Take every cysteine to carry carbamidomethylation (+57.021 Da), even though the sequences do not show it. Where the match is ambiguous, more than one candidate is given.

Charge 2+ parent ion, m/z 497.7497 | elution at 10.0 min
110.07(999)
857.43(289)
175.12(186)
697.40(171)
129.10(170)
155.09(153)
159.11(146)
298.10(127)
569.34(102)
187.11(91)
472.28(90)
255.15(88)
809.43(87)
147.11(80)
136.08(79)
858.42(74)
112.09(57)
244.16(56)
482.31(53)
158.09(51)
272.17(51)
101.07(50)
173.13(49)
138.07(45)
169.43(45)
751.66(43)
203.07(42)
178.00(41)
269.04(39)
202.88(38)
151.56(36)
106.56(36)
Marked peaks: y1+ +R at 175.12; y2+ +P at 272.17; y4+ +PL at 482.31; y5+ +S at 569.34; y6+ +Q at 697.40; y7+ +C at 857.43; b2+ +HC at 298.10; y1-NH3+ at 158.09; y2-NH3+ at 255.15; Q immonium at 101.07; H immonium at 110.07; R-NH3 immonium at 112.09
Sequences that fit:
#1 HCQSPLPR | 99%
Mods: only the fixed ones
Elemental formula: C41H67N15O12S
Error: +3.4 ppm
Intensity explained: 61%
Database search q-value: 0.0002
Organism: Homo sapiens
Measured neutral mass: 993.485 Da

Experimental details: The biological material was derived from Homo sapiens. Experimental condition: strain: 293FT; material: cells; genotype: Flag-TMEM216 expression; treatment: Flag pull-down, bait TMEM216; extract: anti-Flag affinity eluate, SDS-PAGE gel band. The digestion used trypsin. Fragmentation was carried out by HCD, with Q Exactive as the instrument.